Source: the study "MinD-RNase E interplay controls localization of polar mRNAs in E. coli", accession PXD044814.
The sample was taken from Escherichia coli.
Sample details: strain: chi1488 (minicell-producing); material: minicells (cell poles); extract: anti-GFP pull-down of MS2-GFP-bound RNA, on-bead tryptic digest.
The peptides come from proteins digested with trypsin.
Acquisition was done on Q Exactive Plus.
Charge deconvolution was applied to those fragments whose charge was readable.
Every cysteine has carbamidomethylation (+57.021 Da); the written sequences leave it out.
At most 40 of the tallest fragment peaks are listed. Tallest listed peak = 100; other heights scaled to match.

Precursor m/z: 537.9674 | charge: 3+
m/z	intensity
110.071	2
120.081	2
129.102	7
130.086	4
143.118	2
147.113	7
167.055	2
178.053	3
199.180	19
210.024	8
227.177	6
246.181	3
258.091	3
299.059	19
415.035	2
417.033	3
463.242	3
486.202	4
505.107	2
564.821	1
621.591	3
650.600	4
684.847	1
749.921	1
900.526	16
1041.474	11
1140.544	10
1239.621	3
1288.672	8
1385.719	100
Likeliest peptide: IIPCLDVRDGQVVK (prob. 0.99)
Modified residues: only the fixed ones
Calculated monoisotopic mass: 1610.8814 Da
Share of listed intensity explained: 69%
Bonds covered: 6 of 13
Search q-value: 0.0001
From protein: Imidazole glycerol phosphate synthase subunit HisF (hisF, P60665)
Residues: 6-19
Taxon: Escherichia coli
Neutral mass: 1610.880 Da
Peaks accounted for: y(12) (1385.719) | a(2) (199.180) | y(8) (900.526) | y(11) (1288.672) | y(1) (147.113) | y(1)-H2O (129.102) | b(2) (227.177) | y(1)-NH3 (130.086) | PCLD internal (486.202) | PC internal (258.091) | y(2) (246.181) | y(10)++ (564.821) | y(12)-NH3++ (684.847)